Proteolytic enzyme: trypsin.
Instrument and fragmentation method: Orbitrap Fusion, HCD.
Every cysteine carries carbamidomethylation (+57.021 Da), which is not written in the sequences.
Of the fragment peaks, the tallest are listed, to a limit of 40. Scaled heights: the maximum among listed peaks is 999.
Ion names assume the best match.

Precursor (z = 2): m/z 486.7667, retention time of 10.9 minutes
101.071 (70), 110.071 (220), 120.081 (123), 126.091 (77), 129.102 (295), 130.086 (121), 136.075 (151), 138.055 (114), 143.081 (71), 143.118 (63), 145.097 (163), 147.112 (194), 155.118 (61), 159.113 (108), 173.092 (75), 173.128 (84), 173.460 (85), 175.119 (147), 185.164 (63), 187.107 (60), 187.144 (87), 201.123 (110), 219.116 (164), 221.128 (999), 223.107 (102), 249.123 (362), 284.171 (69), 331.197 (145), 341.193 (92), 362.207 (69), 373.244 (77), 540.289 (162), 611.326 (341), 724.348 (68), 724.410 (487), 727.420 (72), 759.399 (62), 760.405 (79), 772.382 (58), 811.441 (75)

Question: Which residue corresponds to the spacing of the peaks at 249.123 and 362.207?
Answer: A residue mass of 113.084, that of leucine or isoleucine (L/I), matches the observed gap of 113.084.

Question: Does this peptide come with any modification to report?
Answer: Negative.

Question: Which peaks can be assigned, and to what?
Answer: 147.112 -> y1 +K, 284.171 -> y2 +H, 341.193 -> y3 +G, 540.289 -> y5 +AQ, 611.326 -> y6 +A, 724.410 -> y7 +L, 249.123 -> b2 +TF, 362.207 -> b3 +L, 129.102 -> y1-18, 130.086 -> y1-17, 221.128 -> a2, 143.081 -> int(AA), 101.071 -> imm Q, 110.071 -> imm H, 120.081 -> imm F

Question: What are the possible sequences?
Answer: {"TFLAAQGHK": "almost certain"}

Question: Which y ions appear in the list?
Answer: y1, y2, y3, y5, y6 and y7.

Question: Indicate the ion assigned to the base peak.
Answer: That peak, m/z 221.128, is a2: the first 2 residues (TF), charge 1+, minus CO.

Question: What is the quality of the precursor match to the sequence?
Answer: The calculated m/z is 486.7667, so the error is 0.0 ppm.

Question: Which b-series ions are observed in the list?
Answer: b2 and b3.